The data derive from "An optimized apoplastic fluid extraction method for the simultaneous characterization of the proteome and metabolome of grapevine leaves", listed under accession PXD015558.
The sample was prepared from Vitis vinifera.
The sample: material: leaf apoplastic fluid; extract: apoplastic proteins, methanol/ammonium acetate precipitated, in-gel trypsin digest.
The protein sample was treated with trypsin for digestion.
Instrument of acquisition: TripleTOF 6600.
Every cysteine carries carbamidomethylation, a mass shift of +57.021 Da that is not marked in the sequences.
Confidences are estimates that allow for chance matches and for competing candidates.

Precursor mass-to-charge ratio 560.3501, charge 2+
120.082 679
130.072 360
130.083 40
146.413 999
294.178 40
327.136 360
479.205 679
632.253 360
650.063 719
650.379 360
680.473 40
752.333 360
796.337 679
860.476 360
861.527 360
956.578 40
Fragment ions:
* 680.473 = y6
* 327.136 = b2
* 650.379 = b5
* 860.476 = b7
* 130.083 = y1-NH3
Putative IDs:
- (+26.02)-HYLPLPIIK - low, 50%
- something else - low, 50%
Precursor neutral mass: 1118.686 Da